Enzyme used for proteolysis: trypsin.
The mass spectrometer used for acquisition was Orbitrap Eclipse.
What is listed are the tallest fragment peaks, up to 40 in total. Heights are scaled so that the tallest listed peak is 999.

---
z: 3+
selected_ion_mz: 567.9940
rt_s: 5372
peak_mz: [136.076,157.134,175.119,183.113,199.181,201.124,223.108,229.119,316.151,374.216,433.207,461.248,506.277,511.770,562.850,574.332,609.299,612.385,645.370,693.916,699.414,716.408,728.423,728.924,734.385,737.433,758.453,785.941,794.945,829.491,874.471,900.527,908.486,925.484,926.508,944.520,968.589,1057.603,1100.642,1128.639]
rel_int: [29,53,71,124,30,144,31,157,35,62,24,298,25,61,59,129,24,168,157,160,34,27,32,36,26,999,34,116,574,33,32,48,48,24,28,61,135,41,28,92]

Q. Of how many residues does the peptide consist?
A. It has 15 residues.

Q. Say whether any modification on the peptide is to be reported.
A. None.

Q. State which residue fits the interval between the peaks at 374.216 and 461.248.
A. Gap: 87.032 | Match: serine (S) | Residue mass: 87.032

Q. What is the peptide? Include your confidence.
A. LDSYVRPLLAISAQR
Assignment confidence: 99%

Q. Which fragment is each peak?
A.
737.433: y13^2
794.945: y14^2
461.248: y4
612.385: y11^2
693.916: y12^2
229.119: b2
645.370: y6
201.124: a2
968.589: y9
574.332: y5
785.941: y14-H2O^2
1128.639: b10
175.119: y1
374.216: y3
944.520: b8
562.850: y10^2
1057.603: b9
728.924: y13-NH3^2
316.151: b3
758.453: y7
728.423: y13-H2O^2
136.076: immonium Y
926.508: b8-H2O
1100.642: a10
734.385: b6
506.277: internal-SYVR

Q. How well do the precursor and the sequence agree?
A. Expected m/z 567.9931; deviation +1.7 ppm.